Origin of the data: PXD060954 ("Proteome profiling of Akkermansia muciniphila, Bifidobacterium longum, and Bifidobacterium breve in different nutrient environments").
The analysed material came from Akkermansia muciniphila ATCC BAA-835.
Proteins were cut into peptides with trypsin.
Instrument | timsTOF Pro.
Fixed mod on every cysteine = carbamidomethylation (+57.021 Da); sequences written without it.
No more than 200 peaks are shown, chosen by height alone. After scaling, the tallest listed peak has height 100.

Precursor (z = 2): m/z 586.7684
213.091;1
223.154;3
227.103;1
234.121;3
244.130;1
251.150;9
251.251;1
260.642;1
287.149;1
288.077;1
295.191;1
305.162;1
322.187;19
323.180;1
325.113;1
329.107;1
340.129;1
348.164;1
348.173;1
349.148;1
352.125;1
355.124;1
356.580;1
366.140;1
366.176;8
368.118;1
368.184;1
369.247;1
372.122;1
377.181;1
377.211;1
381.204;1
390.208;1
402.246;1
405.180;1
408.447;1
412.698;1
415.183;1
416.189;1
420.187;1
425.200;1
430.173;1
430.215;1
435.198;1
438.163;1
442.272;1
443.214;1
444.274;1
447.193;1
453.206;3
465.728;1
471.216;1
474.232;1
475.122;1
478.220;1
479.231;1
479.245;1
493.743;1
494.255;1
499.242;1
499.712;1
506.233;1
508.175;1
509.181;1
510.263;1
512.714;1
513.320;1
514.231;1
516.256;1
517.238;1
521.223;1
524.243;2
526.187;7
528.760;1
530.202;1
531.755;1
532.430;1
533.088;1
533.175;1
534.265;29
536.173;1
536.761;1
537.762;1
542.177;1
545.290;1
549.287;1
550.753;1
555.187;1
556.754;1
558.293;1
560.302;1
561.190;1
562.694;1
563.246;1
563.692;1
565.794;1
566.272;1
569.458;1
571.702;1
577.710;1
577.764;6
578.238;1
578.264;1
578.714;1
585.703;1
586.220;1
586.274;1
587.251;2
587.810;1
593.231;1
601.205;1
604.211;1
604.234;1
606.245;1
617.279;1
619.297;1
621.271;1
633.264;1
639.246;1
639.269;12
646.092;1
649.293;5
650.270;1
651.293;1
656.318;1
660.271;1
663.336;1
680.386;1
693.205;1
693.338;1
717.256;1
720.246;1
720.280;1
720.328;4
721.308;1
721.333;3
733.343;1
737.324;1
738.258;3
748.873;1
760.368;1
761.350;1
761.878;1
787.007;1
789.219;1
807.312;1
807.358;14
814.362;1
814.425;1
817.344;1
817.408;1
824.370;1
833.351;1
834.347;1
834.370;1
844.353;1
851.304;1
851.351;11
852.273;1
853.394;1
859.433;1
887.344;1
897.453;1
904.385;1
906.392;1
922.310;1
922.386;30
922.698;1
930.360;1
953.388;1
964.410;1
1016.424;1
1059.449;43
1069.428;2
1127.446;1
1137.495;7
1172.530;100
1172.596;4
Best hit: LHDSADPDFR (firm, 99%)
Mods: none; Precursor mass error: -3.0 ppm; Bond coverage: 8 of 9; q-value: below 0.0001; Taxon: Akkermansia muciniphila; Measured neutral mass: 1171.522 Da
Fragment assignments: 223.154 -> a(2); 251.150 -> b(2); 305.162 -> y(2)-NH3; 322.187 -> y(2); 348.164 -> b(3)-H2O; 366.176 -> b(3); 420.187 -> y(3)-NH3; 435.198 -> b(4)-H2O; 453.206 -> b(4); 499.712 -> b(9)++; 506.233 -> b(5)-H2O; 516.256 -> y(4)-H2O; 517.238 -> y(4)-NH3; 521.223 -> y(9)-H2O++; 524.243 -> b(5); 534.265 -> y(4); 577.764 -> prec-H2O++; 578.264 -> prec-H2O++ isotope; 639.269 -> b(6); 649.293 -> y(5); 720.328 -> y(6); 721.333 -> y(6) isotope; 807.358 -> y(7); 833.351 -> b(8)-H2O; 851.351 -> b(8); 904.385 -> y(8)-H2O; 922.386 -> y(8); 1059.449 -> y(9); 1172.530 -> prec